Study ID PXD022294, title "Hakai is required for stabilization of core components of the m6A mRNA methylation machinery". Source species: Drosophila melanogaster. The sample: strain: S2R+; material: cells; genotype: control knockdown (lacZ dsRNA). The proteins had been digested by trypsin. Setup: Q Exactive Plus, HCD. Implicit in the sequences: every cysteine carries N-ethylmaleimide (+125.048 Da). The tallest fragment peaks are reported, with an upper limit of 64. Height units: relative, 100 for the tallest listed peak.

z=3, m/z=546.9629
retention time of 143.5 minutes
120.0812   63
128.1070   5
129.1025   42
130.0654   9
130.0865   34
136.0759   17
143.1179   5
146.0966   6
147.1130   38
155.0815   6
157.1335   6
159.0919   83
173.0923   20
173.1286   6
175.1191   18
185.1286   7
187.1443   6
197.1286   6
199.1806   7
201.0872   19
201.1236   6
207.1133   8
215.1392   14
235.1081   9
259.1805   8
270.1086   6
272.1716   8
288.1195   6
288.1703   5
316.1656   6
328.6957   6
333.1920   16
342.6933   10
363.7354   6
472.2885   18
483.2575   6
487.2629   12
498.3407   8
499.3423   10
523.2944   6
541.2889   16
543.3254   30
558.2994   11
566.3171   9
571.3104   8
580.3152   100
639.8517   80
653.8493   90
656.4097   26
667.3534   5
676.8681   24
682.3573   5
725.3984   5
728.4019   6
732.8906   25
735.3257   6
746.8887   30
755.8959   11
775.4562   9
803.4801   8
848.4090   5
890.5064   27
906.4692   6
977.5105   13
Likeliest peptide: RIREEFITNFWK, fairly high, 90%
Chemical formula: C77H115N21O19
Backbone bonds with an ion: 5 of 11
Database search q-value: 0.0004
Species: Drosophila melanogaster
Order not fixed by the main ion series: R1-E5, F6-T8
Explained peaks: 120.0812 is F immonium, 129.1025 is y1-H2O, 130.0865 is y1-NH3, 147.1130 is y1, 159.0919 is W immonium, 187.1443 is internal-IT-CO, 197.1286 is internal-IT-H2O, 215.1392 is internal-IT, 316.1656 is y2-NH3, 333.1920 is y2, 342.6933 is b5 2+, 523.2944 is b8 2+, 541.2889 is p-NH3 3+, 571.3104 is b9-H2O 2+, 580.3152 is b9 2+, 653.8493 is b10 2+, 667.3534 is b5-NH3, 732.8906 is y11-H2O 2+, 746.8887 is b11 2+